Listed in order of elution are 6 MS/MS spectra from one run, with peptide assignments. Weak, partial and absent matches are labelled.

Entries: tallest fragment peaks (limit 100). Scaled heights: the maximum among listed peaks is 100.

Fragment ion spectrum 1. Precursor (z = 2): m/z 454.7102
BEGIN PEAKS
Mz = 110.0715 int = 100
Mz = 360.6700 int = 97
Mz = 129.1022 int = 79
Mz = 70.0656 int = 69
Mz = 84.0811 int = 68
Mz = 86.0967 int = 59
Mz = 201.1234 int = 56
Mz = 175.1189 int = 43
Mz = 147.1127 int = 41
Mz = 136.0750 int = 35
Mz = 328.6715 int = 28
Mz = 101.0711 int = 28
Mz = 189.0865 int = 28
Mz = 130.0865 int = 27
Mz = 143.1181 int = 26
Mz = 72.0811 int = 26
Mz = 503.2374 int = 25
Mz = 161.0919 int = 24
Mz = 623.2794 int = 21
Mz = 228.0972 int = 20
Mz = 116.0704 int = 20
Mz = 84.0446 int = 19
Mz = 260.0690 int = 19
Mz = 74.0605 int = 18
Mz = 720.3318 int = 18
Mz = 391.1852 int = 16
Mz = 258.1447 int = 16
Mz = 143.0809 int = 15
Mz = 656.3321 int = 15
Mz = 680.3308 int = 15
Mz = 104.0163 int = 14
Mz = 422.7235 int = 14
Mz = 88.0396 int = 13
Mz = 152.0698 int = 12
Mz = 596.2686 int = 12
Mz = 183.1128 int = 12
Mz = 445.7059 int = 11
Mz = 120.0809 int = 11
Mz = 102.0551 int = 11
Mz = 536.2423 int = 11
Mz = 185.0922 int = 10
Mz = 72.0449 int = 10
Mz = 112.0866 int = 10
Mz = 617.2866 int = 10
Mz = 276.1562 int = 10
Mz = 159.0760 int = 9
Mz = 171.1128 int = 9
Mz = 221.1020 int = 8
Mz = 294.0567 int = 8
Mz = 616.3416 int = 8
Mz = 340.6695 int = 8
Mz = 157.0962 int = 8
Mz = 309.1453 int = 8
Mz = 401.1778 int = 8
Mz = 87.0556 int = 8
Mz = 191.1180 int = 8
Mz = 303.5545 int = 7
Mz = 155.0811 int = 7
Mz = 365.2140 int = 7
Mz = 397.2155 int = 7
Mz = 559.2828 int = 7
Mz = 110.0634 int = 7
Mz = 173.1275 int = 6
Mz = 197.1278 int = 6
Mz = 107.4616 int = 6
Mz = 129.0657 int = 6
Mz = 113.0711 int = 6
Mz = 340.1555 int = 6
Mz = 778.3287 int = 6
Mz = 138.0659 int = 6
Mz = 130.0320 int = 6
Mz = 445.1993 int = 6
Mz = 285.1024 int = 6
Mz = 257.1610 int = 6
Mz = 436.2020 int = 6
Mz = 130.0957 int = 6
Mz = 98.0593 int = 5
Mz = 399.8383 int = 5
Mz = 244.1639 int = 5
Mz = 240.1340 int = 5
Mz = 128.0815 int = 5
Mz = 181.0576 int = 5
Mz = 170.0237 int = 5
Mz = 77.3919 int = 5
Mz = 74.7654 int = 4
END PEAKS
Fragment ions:
| m/z | ion |
|---|---|
| 70.0656 | imm P |
| 72.0811 | imm V |
| 74.0605 | imm T |
| 88.0396 | imm D |
| 112.0866 | imm R-NH3 |
| 161.0919 | a2+ |
| 175.1189 | y1+ |
| 189.0865 | b2+ |
| 258.1447 | a3+ |
| 328.6715 | y6-CH4SO++ |
| 360.6700 | y6++ |
| 445.7059 | p-H2O++ |
| 536.2423 | y4+ |
| 559.2828 | y5-CH4SO+ |
| 623.2794 | y5+ |
| 656.3321 | y6-CH4SO+ |
| 720.3318 | y6+ |
Candidates:
1. STPSM[Oxidation]VDR (0.55)

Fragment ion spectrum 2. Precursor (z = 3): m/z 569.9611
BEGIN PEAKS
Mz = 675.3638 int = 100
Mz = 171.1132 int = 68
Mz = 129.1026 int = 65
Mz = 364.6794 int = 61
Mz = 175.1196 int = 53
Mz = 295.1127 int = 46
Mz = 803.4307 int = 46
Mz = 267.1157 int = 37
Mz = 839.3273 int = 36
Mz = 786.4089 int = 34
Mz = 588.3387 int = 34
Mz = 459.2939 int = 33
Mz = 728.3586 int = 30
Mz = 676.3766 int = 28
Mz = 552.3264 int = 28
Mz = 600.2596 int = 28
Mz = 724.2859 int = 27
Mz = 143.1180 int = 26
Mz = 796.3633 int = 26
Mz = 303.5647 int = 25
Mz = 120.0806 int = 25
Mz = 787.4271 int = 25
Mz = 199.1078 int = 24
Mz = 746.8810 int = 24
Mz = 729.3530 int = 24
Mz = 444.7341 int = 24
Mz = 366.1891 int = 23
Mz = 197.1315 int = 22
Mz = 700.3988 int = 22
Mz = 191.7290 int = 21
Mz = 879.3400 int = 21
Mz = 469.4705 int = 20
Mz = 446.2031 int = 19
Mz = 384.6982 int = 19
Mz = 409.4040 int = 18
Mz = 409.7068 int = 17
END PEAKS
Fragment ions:
| m/z | ion |
|---|---|
| 129.1026 | y1-H2O+ |
| 171.1132 | a2+ |
| 199.1078 | b2+ |
| 366.1891 | b7++ |
| 409.7068 | b8++ |
| 459.2939 | y4+ |
| 588.3387 | y5+ |
| 675.3638 | y6+ |
| 746.8810 | y14-NH3++ |
| 786.4089 | y7-NH3+ |
| 803.4307 | y7+ |
Candidates:
1. TPPHALNSSQSEAQLK (0.90)
PTMs: none
Source protein: Short/branched chain specific acyl-CoA dehydrogenase, mitochondrial (ACADSB, Q5EAD4)

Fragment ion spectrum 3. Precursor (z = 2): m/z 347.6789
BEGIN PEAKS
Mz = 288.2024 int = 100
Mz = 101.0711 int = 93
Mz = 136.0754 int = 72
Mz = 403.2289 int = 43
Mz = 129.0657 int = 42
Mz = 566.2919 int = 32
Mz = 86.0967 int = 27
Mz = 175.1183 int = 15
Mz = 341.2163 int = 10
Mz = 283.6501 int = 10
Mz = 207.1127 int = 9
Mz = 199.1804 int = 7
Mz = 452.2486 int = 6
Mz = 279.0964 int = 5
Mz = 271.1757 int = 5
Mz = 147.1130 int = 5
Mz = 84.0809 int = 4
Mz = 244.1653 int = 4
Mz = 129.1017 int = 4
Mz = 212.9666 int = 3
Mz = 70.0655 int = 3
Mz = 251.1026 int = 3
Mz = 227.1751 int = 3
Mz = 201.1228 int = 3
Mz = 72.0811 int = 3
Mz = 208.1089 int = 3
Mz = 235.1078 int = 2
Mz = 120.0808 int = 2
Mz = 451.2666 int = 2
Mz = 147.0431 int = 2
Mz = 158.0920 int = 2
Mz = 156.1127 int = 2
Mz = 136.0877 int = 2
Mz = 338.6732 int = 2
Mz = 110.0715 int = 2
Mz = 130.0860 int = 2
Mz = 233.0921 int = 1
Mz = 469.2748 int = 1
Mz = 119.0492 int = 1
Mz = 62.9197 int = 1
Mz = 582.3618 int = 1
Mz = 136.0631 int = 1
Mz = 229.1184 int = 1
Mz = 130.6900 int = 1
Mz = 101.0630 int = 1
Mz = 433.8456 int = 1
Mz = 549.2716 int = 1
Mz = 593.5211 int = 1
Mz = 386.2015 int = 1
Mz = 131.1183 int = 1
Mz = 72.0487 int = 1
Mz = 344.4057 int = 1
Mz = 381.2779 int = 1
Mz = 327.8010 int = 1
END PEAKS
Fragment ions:
| m/z | ion |
|---|---|
| 84.0809 | imm K-NH3 |
| 101.0711 | imm Q |
| 120.0808 | imm F |
| 129.1017 | y1-H2O+ |
| 130.0860 | y1-NH3+ |
| 147.1130 | y1+ |
| 201.1228 | y2-NH3+ |
| 207.1127 | a2+ |
| 235.1078 | b2+ |
| 338.6732 | p-H2O++ |
| 386.2015 | y4-NH3+ |
| 403.2289 | y4+ |
Candidates:
1. FSGGQAK (0.30)

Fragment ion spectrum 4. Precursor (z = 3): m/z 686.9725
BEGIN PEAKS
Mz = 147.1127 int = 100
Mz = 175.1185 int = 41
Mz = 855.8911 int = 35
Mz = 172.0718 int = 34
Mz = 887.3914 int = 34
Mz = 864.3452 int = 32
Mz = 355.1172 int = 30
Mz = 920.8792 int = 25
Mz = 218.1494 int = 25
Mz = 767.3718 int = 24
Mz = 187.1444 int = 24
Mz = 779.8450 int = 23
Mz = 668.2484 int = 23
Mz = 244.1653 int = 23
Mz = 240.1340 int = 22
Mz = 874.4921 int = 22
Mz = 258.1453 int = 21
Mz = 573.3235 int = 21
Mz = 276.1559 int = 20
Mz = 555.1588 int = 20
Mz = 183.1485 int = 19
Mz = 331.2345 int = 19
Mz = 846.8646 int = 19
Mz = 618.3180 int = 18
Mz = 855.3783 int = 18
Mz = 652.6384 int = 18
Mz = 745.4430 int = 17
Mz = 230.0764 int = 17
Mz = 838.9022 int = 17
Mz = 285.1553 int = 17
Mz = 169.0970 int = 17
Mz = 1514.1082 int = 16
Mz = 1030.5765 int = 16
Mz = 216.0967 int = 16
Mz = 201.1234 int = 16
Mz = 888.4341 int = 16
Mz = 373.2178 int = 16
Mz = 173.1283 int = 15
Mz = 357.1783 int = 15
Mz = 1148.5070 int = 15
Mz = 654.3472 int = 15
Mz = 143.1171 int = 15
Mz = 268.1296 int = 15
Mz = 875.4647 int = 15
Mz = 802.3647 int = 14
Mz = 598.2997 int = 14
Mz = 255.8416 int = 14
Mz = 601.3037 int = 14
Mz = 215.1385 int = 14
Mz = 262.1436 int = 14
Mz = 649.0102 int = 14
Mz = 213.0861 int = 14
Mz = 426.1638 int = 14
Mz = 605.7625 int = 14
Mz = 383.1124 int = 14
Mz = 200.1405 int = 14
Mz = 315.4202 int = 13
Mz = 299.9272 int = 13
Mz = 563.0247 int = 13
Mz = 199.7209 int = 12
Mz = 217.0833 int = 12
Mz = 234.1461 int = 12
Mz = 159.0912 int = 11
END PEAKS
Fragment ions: no ion series assigned
Candidates: not identified

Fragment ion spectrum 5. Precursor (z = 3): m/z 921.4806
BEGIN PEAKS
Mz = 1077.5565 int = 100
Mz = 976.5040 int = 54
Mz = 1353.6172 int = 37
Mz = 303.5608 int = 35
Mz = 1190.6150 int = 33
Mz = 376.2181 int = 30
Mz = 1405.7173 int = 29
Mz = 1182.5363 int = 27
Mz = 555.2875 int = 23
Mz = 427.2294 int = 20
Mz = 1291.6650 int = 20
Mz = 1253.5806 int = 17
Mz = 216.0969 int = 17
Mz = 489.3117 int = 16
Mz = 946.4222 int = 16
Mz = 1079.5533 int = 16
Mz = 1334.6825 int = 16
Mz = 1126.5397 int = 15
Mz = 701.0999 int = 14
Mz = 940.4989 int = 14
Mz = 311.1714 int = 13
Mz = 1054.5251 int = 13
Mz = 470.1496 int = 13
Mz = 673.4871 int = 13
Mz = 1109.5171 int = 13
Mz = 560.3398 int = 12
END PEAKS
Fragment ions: no ion series assigned
Candidates: unassigned

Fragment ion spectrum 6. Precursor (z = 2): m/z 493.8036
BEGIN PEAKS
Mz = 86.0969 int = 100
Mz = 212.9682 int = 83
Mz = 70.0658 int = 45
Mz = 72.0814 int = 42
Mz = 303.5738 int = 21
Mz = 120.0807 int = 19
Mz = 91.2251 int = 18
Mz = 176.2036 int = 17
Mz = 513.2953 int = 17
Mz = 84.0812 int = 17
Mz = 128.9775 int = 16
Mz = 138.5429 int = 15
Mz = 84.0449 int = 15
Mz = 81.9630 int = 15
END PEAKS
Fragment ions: no ion series assigned
Candidates: unidentified

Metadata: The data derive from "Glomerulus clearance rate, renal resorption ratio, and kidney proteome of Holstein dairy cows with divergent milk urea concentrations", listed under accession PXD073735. Species: Bos taurus. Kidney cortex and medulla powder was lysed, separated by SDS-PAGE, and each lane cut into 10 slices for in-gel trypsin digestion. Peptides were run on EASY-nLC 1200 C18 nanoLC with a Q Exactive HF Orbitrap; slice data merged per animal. The protease used was trypsin. The experiment used Q Exactive HF as its mass spectrometer.